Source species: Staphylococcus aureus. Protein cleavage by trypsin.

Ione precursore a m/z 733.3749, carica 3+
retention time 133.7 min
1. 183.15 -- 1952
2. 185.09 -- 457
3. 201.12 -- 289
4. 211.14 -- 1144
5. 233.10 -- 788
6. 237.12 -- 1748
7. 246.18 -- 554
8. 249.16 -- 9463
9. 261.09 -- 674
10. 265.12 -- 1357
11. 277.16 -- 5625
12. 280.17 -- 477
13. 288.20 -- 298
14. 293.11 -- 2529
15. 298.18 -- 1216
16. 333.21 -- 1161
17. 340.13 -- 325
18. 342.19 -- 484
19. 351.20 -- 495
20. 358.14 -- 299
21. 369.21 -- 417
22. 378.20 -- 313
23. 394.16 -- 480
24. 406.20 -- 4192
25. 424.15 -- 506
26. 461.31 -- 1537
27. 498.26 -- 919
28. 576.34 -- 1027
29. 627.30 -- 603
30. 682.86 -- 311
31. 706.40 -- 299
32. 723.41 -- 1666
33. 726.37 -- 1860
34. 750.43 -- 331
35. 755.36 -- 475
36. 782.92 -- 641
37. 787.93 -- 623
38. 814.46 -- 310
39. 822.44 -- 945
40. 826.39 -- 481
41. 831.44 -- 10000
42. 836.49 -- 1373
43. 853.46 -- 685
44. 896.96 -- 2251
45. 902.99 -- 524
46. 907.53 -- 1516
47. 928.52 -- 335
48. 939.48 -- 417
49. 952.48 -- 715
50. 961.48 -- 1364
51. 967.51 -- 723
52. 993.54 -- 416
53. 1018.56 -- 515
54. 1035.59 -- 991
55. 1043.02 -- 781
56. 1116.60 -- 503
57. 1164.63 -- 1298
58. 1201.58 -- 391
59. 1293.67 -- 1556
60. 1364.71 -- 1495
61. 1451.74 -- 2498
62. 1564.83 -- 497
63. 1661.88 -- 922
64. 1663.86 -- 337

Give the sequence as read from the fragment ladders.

For the precursor at m/z 733.3749 in charge state 3+, the neutral mass is 2197.103 Da.

y series, C-terminal residue first, counted from water plus a proton (19.018):
y2 246.18: +227.16 = a mass that would fit K + V
y3 333.21: +87.03 = S
y4 461.31: +128.10 = K
y5 576.34: +115.03 = D
y6 723.41: +147.07 = F
y7 836.49: +113.08 = L/I
y8 907.53: +71.04 = A
y9 1035.59: +128.06 = Q
y10 1164.63: +129.04 = E
y11 1293.67: +129.04 = E
y12 1364.71: +71.04 = A
y13 1451.74: +87.03 = S
y14 1564.83: +113.09 = L/I
y15 1661.88: +97.05 = P
From the last y ion to the whole peptide (MH+): 536.23 = a gap, left open

b series, read from the N-terminus, starting from a proton (1.007):
b2 277.16: +276.15 = a mass that would fit L/I + Y
b3 406.20: +129.04 = E

Joining the ladders at b 406.20 and y 1661.88: 131.04 = M

Combined: [gap 276.15]EMPLSAEEQALFDKS[gap 227.16]. These steps give only the mass of each gap. L is written for L/I.

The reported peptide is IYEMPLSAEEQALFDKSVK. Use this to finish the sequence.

IY weighs 276.147, for the gap of 276.15.
VK weighs 227.163, for the gap of 227.16.
The peptide's calculated mass is 2197.098 Da.

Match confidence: 0.99
Peak annotations: 183.15 -> internal PL-CO; 201.12 -> internal LS; 211.14 -> internal PL; 233.10 -> internal EM-CO; 246.18 -> y2; 249.16 -> a2; 261.09 -> internal EM; 265.12 -> internal YE-CO; 277.16 -> b2; 280.17 -> internal PLS-H2O; 293.11 -> internal YE; 298.18 -> internal PLS; 333.21 -> y3; 340.13 -> internal EMP-H2O; 342.19 -> internal MPL; 358.14 -> internal EMP; 369.21 -> internal PLSA; 378.20 -> a3; 406.20 -> b3; 424.15 -> internal YEM; 461.31 -> y4; 498.26 -> internal PLSAE; 576.34 -> y5; 627.30 -> internal PLSAEE; 682.86 -> y12²⁺; 723.41 -> y6; 726.37 -> y13²⁺; 782.92 -> y14²⁺; 822.44 -> y15-H2O²⁺; 831.44 -> y15²⁺; 836.49 -> y7; 896.96 -> y16²⁺; 907.53 -> y8; 952.48 -> y17-H2O²⁺; 961.48 -> y17²⁺; 1018.56 -> y9-NH3; 1035.59 -> y9; 1043.02 -> y18²⁺; 1164.63 -> y10; 1293.67 -> y11; 1364.71 -> y12; 1451.74 -> y13; 1564.83 -> y14; 1661.88 -> y15